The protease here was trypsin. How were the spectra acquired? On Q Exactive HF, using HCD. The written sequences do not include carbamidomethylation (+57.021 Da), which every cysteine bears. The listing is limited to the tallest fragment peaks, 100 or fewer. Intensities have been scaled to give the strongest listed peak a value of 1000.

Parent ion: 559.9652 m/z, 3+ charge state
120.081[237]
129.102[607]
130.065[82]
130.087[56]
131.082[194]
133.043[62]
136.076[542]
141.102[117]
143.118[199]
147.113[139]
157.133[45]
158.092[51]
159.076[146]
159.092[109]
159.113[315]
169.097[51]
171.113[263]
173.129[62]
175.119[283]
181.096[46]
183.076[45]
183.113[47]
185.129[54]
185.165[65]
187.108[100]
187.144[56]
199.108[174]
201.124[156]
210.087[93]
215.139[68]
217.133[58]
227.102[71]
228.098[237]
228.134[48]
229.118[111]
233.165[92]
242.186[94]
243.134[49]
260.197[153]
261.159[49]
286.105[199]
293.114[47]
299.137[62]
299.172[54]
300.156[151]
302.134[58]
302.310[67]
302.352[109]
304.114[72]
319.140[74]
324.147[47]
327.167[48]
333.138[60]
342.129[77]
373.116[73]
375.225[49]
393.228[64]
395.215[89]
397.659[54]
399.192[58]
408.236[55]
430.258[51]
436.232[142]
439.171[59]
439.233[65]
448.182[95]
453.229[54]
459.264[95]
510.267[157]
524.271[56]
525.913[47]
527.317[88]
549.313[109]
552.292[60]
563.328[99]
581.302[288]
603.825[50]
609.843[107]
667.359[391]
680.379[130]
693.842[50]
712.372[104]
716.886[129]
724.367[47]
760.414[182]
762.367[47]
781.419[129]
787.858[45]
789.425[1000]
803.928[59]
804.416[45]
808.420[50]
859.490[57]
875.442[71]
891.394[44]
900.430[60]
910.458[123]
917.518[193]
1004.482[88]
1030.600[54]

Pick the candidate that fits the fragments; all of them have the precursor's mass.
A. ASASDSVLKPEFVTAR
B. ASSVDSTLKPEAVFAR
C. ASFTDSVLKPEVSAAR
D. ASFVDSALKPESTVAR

Answer B: ASSVDSTLKPEAVFAR. How many b and y ions match? 4 for A, 14 for B, 4 for C and 4 for D.

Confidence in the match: 0.99
Explained peaks: y_1 175.119; y_3 393.228; y_5 563.328; y_7 789.425; y_7(2+) 395.215; y_8 917.518; y_8(2+) 459.264; y_9 1030.600; y_11(2+) 609.843; y_12(2+) 667.359; y_13(2+) 716.886; y_14(2+) 760.414; y_15(2+) 803.928; b_2 159.076; y_1-NH3 158.092; b_3-H2O 228.098; b_4-H2O 327.167; b_9-H2O(2+) 436.232; a_2 131.082; DST-H2O internal 286.105; EAV internal 300.156; SVD internal 302.134; DST internal 304.114; immonium F 120.081